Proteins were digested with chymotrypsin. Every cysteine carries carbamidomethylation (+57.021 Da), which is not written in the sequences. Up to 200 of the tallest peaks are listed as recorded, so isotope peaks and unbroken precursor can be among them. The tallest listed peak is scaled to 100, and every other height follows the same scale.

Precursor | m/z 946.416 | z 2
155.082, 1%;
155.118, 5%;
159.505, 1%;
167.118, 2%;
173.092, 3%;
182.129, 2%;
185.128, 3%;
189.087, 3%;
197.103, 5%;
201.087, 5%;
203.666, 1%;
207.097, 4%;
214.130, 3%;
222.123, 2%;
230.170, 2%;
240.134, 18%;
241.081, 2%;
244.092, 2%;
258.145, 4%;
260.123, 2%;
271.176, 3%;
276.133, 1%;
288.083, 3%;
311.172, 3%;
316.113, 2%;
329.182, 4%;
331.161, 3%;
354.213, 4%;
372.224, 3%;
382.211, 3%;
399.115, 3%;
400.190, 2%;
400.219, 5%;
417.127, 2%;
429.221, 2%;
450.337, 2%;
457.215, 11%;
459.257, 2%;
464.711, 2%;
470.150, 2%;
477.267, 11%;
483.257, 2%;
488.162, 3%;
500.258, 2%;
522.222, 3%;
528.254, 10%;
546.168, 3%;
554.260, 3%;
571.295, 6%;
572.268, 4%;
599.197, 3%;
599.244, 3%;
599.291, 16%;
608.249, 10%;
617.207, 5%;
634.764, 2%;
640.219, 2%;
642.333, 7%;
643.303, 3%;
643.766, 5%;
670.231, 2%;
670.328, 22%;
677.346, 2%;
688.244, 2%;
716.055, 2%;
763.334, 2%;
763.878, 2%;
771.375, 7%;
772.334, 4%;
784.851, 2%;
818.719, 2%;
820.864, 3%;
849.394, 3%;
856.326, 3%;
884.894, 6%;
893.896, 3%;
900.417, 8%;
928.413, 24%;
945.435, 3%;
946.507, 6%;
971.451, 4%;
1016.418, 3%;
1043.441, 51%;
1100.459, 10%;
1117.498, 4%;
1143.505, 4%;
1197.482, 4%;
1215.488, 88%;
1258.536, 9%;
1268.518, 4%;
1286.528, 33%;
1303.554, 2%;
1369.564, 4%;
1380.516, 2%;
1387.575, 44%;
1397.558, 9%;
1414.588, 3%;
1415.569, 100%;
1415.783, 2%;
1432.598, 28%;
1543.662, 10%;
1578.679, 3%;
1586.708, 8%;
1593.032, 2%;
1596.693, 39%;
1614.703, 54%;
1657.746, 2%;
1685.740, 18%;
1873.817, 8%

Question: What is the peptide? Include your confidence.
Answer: GRGGEAAAEEDGDAEKAATS [0.99]

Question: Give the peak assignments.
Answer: 1415.569 (b15) | 1215.488 (b13) | 1614.703 (b17) | 1043.441 (b11) | 1387.575 (a15) | 1596.693 (b17-H2O) | 1286.528 (b14) | 928.413 (b10) | 670.328 (b8) | 240.134 (int EK-H2O) | 1685.740 (b18) | 599.291 (b7) | 457.215 (b5) | 477.267 (y5) | 1543.662 (b16) | 608.249 (b13 2+) | 1100.459 (b12) | 528.254 (b6) | 1397.558 (b15-H2O) | 1258.536 (a14) | 1586.708 (a17) | 900.417 (a10) | 642.333 (a8) | 884.894 (b19-H2O 2+) | 571.295 (a7) | 197.103 (b2-NH3) | 201.087 (int EA) | 643.766 (b14 2+) | 400.219 (int AEKA) | 1197.482 (b13-H2O) | 329.182 (int AEK) | 207.097 (y2) | 772.334 (b16 2+) | 1268.518 (b14-H2O) | 258.145 (int EK) | 271.176 (int KAA) | 372.224 (int KAAT) | 893.896 (b19 2+) | 288.083 (int DGD) | 849.394 (y9) | 311.172 (int AEK-H2O) | 331.161 (y4-H2O) | 173.092 (int AT) | 599.244 (b13-H2O 2+) | 522.222 (b11 2+) | 214.130 (b2) | 189.087 (y2-H2O) | 244.092 (int GGE) | 1657.746 (a18) | 316.113 (int DAE) | 459.257 (y5-H2O) | 417.127 (int EDGD) | 500.258 (a6) | 677.346 (y7) | 763.334 (b16-H2O 2+) | 429.221 (a5) | 464.711 (b10 2+) | 634.764 (b14-H2O 2+) | 260.123 (y3-H2O) | 155.082 (int AT-H2O)